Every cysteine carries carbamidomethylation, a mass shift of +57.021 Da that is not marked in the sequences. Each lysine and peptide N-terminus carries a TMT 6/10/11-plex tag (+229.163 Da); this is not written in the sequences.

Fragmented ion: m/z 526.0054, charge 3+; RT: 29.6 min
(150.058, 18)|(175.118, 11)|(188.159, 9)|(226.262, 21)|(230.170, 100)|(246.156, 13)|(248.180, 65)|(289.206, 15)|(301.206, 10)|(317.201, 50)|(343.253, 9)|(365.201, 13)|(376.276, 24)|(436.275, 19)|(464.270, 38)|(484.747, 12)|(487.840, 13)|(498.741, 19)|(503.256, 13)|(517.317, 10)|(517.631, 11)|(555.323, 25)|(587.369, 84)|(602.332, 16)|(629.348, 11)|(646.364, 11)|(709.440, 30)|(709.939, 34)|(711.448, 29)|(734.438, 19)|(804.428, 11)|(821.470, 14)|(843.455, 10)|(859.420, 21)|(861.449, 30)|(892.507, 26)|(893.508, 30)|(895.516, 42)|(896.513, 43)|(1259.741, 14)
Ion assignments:
- intact tag, 230.170
- b1, 301.206
- y1, 376.276
- y4++, 487.840
- b4, 602.332
ID: AVSDQLKK (prob. 0.90)
Explained intensity: 16%
Backbone bonds with an ion: 3 of 7
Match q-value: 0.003
Protein match: Helicase-like transcription factor (HLTF, Q14527)
Taxon: Homo sapiens
Precursor neutral mass: 1574.994 Da
Residues whose order the peaks leave open: V2-D4, Q5-K7

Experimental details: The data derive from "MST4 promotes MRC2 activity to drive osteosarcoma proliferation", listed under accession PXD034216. The analysed material came from Homo sapiens. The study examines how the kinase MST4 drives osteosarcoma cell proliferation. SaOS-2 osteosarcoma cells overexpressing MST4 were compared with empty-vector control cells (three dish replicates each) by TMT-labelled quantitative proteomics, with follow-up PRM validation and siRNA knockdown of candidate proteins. Experimental condition: strain: SaOS-2; material: osteosarcoma cells; tmt mix: MST4 overexpression and empty vector control, three replicates each. Peptides were produced with trypsin as the protease. Precursors were fragmented using HCD; instrument: Orbitrap Fusion.